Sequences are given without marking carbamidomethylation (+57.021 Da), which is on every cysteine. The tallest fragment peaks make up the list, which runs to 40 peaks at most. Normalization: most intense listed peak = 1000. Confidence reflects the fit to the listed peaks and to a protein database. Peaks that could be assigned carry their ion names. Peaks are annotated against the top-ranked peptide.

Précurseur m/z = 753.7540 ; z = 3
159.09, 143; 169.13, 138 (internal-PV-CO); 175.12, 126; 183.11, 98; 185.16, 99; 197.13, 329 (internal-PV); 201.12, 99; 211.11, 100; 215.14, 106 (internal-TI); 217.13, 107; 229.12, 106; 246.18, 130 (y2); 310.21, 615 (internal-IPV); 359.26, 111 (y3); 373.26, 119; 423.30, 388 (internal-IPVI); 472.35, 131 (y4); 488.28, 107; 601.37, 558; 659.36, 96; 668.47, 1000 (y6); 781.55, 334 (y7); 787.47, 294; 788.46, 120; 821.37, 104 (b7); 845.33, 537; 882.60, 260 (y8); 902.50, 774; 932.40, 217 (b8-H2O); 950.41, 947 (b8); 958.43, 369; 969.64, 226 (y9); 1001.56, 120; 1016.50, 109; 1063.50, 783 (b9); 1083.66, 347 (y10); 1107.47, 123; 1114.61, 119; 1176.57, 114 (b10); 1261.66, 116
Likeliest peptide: FGEKEETEIINSTIPVIIVK
Confidence: very high, 99%
Formula: C103H171N23O33
Calculated mass: 2258.2410 Da
Mass error: -0.4 ppm
Intensity explained: 59%
Bonds covered: 11 of 19
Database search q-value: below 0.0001
From protein: PARP6_8 (MEDL_35850, A0A8S3SQQ1)
Position in protein: 45-64
Taxon: Mytilus edulis

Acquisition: Organism of origin: Mytilus edulis. Sample details: material: digestive gland mitochondria; extract: phosphoprotein enrichment; treatment: normoxic control. The protease used was trypsin. Spectra were acquired on Q Exactive.